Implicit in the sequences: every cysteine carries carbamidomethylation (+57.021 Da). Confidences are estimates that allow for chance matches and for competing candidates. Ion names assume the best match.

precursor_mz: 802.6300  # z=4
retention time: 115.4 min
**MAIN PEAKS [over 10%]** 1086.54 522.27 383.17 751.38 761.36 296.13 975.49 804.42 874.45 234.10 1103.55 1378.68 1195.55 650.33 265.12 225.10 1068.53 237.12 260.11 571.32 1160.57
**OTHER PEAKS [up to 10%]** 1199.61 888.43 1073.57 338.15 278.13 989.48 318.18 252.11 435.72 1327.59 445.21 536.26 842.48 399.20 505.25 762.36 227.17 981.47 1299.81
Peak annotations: 522.27 = y4, 650.33 = y5, 751.38 = y6, 888.43 = y7, 989.48 = y8, 1086.54 = y9, 1199.61 = y10, 296.13 = b3, 383.17 = b4, 505.25 = y4-17, 435.72 = y7-18^2+, 1068.53 = y9-18, 278.13 = b3-18, 225.10 = internal HS, 227.17 = internal LI
Candidate sequences:
1) GTHSPESDSIQWFHN[Deamidated]GNLIPTHTQPSYR	0.65
2) GTHSPESDSIQWFHNGN[Deamidated]LIPTHTQPSYR	0.10
3) GTHSPESDSIQ[Deamidated]WFHNGNLIPTHTQPSYR	0.10
4) GTHSPESDSIQWFHNGNLIPTHTQPSYR selected as M+1	0.05
Measured neutral mass: 3206.491 Da

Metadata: Sample: Homo sapiens. Recorded for this sample: material: colon mucosa biopsy (sigmoid); clinical group: healthy control; method: nanoLC C18, Q Exactive Plus, positive DDA, label-free. Proteolytic enzyme: trypsin. Dissociation method: HCD.